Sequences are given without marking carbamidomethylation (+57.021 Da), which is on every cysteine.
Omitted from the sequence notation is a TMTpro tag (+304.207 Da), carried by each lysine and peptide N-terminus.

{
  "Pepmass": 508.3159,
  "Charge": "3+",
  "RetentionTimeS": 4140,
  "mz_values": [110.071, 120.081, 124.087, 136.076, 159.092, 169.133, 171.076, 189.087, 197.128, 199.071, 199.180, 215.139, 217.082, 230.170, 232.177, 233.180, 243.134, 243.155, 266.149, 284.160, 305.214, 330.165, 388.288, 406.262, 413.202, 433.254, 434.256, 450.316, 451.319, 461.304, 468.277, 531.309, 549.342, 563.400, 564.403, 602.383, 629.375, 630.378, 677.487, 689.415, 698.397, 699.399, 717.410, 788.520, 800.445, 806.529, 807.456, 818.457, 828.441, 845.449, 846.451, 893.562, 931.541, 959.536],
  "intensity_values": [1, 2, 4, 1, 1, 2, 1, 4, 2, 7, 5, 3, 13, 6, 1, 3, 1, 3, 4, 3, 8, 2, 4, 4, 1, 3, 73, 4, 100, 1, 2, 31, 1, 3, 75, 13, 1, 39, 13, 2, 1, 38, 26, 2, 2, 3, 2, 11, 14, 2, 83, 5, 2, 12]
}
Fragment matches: int PV-CO 169.133; int SE-CO 189.087; int PV 197.128; int SE-H2O 199.071; int EL-CO 215.139; int SE 217.082; int EL 243.134; int PVS-H2O 266.149; int PVS 284.160; cleaved tag 305.214; int SEL 330.165; a1+ 406.262; int PVSE 413.202; b1+ 434.256; y1+ 451.319; b2+ 531.309; y2+ 564.403; a3+ 602.383; b3+ 630.378; y3+ 677.487; a4+ 689.415; b4-H2O+ 699.399; b4+ 717.410; y4-H2O+ 788.520; y4+ 806.529; a5+ 818.457; b5-H2O+ 828.441; b5+ 846.451; y5+ 893.562; a6+ 931.541; b6+ 959.536
Putative peptide: EPVSELLK (confidence 0.99)
Mods: only the fixed ones
Chemical formula: C57[13C]14H121N11[15N]4O20
Calculated mass: 1521.9263 Da
Intensity explained: 91%
Bond coverage: 7 of 7
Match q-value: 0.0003
Source protein: Cathepsin D (Ctsd, P24268)
Location: 65-72
Species: Rattus norvegicus
Order not fixed by the main ion series: none

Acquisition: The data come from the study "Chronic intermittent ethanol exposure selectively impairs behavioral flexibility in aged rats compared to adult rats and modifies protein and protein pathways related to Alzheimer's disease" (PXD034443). The biological material was derived from Rattus norvegicus. The sample: material: hippocampus; time: young adult (8 weeks old at start); tmt mix: ethanol gavage and water gavage rats; fraction: 24. The proteins had been digested by trypsin. For these measurements the instrument was Q Exactive HF.